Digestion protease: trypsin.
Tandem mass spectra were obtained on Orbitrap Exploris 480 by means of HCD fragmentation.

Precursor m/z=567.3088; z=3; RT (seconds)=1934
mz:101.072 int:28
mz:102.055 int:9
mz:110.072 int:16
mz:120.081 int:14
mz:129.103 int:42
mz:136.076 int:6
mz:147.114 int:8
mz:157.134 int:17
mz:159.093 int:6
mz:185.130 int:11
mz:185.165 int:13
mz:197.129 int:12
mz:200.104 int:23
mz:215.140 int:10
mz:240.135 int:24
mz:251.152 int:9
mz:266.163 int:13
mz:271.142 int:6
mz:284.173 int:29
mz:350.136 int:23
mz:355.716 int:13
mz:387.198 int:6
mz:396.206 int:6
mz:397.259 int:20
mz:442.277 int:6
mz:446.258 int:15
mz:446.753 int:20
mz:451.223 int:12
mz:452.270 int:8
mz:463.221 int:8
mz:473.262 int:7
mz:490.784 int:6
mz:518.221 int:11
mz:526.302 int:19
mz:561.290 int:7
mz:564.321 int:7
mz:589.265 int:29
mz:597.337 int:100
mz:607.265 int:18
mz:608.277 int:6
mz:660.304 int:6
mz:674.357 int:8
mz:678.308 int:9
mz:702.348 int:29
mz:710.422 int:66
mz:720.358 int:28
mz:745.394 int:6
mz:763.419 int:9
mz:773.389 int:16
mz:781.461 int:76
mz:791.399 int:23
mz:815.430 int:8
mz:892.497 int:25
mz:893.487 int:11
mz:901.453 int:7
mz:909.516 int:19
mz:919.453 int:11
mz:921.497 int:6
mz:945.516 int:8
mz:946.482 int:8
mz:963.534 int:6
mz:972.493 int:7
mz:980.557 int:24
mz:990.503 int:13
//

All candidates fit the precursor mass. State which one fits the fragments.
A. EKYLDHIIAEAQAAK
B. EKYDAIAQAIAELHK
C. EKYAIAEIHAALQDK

B. Count the b and y ions that match: 2 for A, 16 for B and 1 for C.

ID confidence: 99%
Peak assignments: 101.072 [Q immonium]; 102.055 [a1]; 110.072 [H immonium]; 129.103 [y1-H2O]; 136.076 [Y immonium]; 147.114 [y1]; 157.134 [internal AI-CO]; 185.130 [internal AI]; 200.104 [internal AQ]; 240.135 [b2-H2O]; 251.152 [internal LH]; 266.163 [y2-H2O]; 271.142 [internal AQA]; 284.173 [y2]; 350.136 [internal YDA]; 355.716 [y6^2+]; 387.198 [b7-H2O^2+]; 396.206 [b7^2+]; 397.259 [y3]; 446.258 [y8-H2O^2+]; 446.753 [y8-NH3^2+]; 451.223 [b8-H2O^2+]; 463.221 [internal YDAI]; 490.784 [y9^2+]; 518.221 [b4-H2O]; 526.302 [y4]; 589.265 [b5-H2O]; 597.337 [y5]; 702.348 [b6-H2O]; 710.422 [y6]; 720.358 [b6]; 773.389 [b7-H2O]; 781.461 [y7]; 791.399 [b7]; 892.497 [y8-NH3]; 901.453 [b8-H2O]; 909.516 [y8]; 919.453 [b8]; 963.534 [y9-NH3]; 972.493 [b9-H2O]; 980.557 [y9]; 990.503 [b9]